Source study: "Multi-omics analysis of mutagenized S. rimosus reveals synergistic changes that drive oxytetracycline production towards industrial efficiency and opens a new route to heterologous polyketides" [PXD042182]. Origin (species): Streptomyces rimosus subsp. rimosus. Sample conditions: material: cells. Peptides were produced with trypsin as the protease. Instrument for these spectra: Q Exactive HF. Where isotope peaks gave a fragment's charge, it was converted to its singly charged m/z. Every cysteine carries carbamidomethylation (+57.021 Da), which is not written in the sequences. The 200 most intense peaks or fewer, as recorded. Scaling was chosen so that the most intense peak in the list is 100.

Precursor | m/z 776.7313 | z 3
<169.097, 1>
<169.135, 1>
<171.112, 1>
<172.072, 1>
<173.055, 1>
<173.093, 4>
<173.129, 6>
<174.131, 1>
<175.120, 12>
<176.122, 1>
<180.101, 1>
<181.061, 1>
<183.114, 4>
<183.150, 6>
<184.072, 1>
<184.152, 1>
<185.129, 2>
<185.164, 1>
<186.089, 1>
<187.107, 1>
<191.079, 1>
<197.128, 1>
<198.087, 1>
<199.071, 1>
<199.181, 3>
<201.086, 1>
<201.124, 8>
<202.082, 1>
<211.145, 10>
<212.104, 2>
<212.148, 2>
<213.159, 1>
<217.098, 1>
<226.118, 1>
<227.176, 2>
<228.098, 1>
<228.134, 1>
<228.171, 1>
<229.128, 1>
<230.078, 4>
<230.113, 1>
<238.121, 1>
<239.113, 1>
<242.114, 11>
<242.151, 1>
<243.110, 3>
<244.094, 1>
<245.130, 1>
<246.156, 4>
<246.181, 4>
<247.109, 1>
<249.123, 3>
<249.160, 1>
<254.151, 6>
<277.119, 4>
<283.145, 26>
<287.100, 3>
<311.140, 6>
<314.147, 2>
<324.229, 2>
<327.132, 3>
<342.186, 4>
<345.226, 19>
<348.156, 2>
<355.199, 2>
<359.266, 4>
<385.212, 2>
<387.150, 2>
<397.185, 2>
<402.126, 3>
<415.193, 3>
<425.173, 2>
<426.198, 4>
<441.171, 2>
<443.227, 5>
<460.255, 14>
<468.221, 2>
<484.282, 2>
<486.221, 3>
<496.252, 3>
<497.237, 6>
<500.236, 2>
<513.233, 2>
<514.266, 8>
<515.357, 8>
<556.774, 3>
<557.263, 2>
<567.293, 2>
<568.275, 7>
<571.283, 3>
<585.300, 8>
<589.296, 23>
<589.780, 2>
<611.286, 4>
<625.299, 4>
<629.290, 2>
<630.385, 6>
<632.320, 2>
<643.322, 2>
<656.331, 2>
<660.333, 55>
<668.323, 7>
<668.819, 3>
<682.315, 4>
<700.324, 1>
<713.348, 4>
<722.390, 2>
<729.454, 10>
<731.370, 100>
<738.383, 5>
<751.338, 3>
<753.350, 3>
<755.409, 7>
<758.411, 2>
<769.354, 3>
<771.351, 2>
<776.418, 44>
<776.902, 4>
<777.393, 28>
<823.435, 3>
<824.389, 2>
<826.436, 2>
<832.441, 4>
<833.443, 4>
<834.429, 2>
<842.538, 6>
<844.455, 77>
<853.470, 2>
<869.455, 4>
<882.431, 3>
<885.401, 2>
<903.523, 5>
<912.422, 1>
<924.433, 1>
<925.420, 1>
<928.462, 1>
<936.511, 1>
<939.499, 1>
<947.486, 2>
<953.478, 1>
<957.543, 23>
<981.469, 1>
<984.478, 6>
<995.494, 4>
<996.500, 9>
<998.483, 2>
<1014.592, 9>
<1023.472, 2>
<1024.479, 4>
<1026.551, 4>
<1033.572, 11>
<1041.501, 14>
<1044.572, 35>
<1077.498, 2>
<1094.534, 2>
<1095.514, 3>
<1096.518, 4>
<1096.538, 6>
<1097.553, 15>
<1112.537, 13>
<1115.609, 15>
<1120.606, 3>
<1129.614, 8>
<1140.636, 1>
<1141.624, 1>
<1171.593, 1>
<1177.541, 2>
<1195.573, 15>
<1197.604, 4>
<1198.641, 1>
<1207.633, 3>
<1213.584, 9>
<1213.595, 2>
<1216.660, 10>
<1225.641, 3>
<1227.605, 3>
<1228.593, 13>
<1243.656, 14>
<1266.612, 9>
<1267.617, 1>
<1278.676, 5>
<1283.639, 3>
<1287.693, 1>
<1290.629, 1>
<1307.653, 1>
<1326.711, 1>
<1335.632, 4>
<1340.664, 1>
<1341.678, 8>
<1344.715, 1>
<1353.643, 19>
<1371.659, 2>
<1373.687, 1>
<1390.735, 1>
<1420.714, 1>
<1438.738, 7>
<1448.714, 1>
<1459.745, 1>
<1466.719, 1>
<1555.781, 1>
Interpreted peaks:
ion	m/z
internal GL	171.11
internal GN	172.07
internal DG	173.06
internal TA	173.09
a2	173.13
a2+i	174.13
y1	175.12
y1+i	176.12
b2-H2O	183.11
internal IA	185.13
internal NA	186.09
internal LI-CO	199.18
internal AE	201.09
b2	201.12
internal ND-CO	202.08
internal TAG-H2O	212.10
internal LI	227.18
internal LN	228.13
y2-NH3	229.13
internal ND	230.08
internal TAG	230.11
internal AGL	242.15
internal AGN	243.11
internal DGA	244.09
y2	246.16
b3-H2O	254.15
internal NDG	287.10
internal AGNA	314.15
y3	345.23
internal IAAE	385.21
internal AAED	387.15
b5-NH3	426.20
b5	443.23
y4	460.26
b6-H2O	496.25
b6-NH3	497.24
b6	514.27
b7-H2O	567.29
b7-NH3	568.28
y5-H2O	571.28
b7	585.30
y5	589.30
b8-NH3	625.30
y6	660.33
y7	731.37
b9-NH3	738.38
b9	755.41
y8	844.46
b10	869.46
y9	957.54
b11	984.48
b12-NH3	1024.48
b12	1041.50
y10	1044.57
b13-H2O	1094.53
b13-NH3	1095.51
b13-NH3+i	1096.52
b13	1112.54
y11	1115.61
b14-H2O	1195.57
y12-H2O	1198.64
b14	1213.58
y12	1216.66
b15-H2O	1266.61
b15-H2O+i	1267.62
y13	1287.69
y14-H2O	1326.71
y14	1344.72
b16-H2O	1353.64
b16	1371.66
y15	1459.75
b17-H2O	1466.72
y16-H2O	1555.78
Assignment: VTAGNAAGLNDGATASLIAAEDVAR
Reliability: confident, 99%
Lower-ranked matches: nothing close
Modifications: none | Molecular formula: C96H162N30O37 | Protein match: 3-oxoadipyl-CoA/3-oxo-5,6-dehydrosuberyl-CoA thiolase (paaJ3, A0ABY3YWU4) | Taxon: Streptomyces rimosus | Precursor neutral mass: 2327.172 Da | Residues the ladder does not order: V1-T2, A3-N5, G8-L9